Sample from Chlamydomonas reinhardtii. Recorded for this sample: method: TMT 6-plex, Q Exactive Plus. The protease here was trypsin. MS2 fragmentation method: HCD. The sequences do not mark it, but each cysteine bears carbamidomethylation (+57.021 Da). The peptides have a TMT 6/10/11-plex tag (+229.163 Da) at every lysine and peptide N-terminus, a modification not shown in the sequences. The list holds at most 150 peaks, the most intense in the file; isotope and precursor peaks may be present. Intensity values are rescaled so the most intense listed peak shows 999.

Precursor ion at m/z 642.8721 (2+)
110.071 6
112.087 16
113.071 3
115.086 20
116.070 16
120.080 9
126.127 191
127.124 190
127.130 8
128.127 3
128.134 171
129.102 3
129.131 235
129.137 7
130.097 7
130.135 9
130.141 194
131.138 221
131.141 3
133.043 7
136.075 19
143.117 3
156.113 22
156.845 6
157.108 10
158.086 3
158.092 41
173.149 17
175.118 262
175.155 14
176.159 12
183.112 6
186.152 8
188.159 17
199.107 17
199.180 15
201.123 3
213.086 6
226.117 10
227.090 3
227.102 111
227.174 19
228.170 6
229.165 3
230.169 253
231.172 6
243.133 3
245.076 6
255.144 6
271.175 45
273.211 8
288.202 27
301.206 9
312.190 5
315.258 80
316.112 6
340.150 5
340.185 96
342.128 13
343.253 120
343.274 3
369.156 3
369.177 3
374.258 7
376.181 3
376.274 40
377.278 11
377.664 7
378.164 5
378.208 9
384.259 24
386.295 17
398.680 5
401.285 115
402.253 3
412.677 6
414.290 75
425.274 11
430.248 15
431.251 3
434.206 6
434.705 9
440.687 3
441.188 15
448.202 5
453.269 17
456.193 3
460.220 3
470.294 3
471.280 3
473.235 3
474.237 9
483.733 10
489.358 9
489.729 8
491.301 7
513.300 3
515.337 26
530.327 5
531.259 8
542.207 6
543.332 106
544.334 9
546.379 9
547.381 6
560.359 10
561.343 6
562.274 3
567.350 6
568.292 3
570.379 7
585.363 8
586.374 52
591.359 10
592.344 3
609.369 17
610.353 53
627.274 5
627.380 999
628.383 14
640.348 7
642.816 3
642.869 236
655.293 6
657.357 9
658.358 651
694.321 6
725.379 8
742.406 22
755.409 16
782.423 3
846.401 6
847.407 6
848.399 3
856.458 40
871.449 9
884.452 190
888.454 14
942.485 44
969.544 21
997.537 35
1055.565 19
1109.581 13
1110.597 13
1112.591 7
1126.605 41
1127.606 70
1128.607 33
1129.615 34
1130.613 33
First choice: LAEDPEILR - 99%
Monoisotopic mass: 1283.7288 Da
Share of listed intensity explained: 85%
Cleavages seen: 8 of 8
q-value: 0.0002
Organism: Chlamydomonas reinhardtii
Stretches of unproven order: none
Peak labels:
* 627.38 = y5
* 658.36 = b4
* 175.12 = y1
* 230.17 = cleaved tag
* 642.87 = precursor++
* 129.13 = tag reporter
* 131.14 = tag reporter
* 130.14 = tag reporter
* 126.13 = tag reporter
* 127.12 = tag reporter
* 884.45 = b6
* 128.13 = tag reporter
* 343.25 = b1
* 401.29 = y3
* 227.10 = int(PE)
* 543.33 = b3
* 340.19 = int(PEI)
* 315.26 = a1
* 414.29 = b2
* 610.35 = y5-NH3
* 271.18 = y2-NH3
* 942.49 = y8
* 158.09 = y1-NH3
* 856.46 = a6
* 997.54 = b7
* 288.20 = y2
* 515.34 = a3
* 384.26 = y3-NH3
* 742.41 = y6
* 969.54 = a7
* 227.17 = int(IL)
* 386.30 = a2
* 609.37 = y5-H2O
* 453.27 = int(PEIL)
* 199.11 = int(PE-CO)
* 755.41 = b5
* 112.09 = immonium R-NH3
* 199.18 = int(IL-CO)
* 628.38 = y5 isotope
* 342.13 = int(EDP)
* 157.11 = y1-H2O
* 871.45 = y7
* 544.33 = b3 isotope
* 130.14 = tag reporter
* 127.13 = tag reporter
* 725.38 = y6-NH3
* 640.35 = b4-H2O
* 129.14 = tag reporter
* 245.08 = int(ED)
* 316.11 = int(AED)
* 213.09 = int(DP)
* 231.17 = cleaved tag isotope
* 530.33 = y4
* 128.13 = tag reporter
* 131.14 = tag reporter
* 513.30 = y4-NH3
* 243.13 = int(EI)